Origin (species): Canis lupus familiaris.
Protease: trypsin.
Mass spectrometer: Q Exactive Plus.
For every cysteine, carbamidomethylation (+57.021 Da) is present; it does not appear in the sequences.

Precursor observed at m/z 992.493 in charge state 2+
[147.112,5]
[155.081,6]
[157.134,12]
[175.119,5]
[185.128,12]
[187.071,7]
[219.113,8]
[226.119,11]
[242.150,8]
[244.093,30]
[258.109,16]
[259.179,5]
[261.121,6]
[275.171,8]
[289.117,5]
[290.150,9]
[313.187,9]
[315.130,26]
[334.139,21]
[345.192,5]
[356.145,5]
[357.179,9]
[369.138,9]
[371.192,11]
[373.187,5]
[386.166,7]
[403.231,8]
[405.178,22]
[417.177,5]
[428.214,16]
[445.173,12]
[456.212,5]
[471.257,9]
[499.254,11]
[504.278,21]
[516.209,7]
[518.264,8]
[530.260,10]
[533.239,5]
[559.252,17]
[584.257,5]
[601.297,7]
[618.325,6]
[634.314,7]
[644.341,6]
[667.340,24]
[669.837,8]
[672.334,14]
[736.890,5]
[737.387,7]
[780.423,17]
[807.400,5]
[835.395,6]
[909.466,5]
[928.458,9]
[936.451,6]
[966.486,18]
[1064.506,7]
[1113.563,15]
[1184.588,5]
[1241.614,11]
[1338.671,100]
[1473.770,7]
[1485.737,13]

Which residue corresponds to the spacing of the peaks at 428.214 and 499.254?
Measured gap 71.040 versus residue mass 71.037: a match to alanine (A).

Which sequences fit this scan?
ALQDAFPGAFGELYTQGAK
P(correct): 0.99
Also possible: none

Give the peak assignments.
y1 = 147.112, y3 = 275.171, y4 = 403.231, y5 = 504.278, y6 = 667.340, y7 = 780.423, y8 = 909.466, y9 = 966.486, y10 = 1113.563, y11 = 1184.588, y12 = 1241.614, y13 = 1338.671, y13^2 = 669.837, y14 = 1485.737, b2 = 185.128, b3 = 313.187, b4 = 428.214, b5 = 499.254, a2 = 157.134, a5 = 471.257, internal-PG = 155.081, internal-DA = 187.071, internal-AF = 219.113, internal-PGA = 226.119, internal-LQ = 242.150, internal-QD = 244.093, internal-QDA = 315.130, internal-DAF = 334.139, internal-LQD = 357.179, internal-AFPG = 373.187, internal-AFGE = 405.178, internal-PGAFGE = 559.252

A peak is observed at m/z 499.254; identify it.
The ion b5 accounts for m/z 499.254: the first 5 residues (ALQDA), charge 1+.

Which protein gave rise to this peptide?
Glypican-1 (GPC1, A0A8P0PP94), residues 121 to 139; it is shared, with other genes numbering 1.

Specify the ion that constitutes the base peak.
The m/z 1338.671 peak is y13, meaning the last 13 residues (PGAFGELYTQGAK), charge 1+.